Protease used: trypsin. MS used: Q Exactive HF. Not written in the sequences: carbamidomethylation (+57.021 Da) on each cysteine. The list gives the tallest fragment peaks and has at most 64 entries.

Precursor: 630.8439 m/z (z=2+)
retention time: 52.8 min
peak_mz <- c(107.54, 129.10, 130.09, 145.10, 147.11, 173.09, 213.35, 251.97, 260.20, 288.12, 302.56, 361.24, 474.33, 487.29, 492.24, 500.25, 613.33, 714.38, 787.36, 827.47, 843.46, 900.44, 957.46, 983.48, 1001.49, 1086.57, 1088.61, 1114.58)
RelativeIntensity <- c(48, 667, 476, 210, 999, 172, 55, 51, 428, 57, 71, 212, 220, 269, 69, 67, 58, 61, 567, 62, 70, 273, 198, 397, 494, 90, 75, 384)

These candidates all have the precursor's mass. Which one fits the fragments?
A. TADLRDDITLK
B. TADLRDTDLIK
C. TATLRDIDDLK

Selected: A, TADLRDDITLK. b and y ions matched to peaks: 12 for A, 8 for B and 6 for C.

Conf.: almost certain
Assigned peaks: 147.11: y1, 260.20: y2, 361.24: y3, 474.33: y4, 487.29: y8^2, 1088.61: y9, 173.09: b2, 288.12: b3, 787.36: b7, 900.44: b8, 1001.49: b9, 1114.58: b10, 129.10: y1-H2O, 130.09: y1-NH3, 843.46: y7-NH3, 983.48: b9-H2O, 492.24: b9-H2O^2, 145.10: a2, 1086.57: a10, 500.25: int. DLRD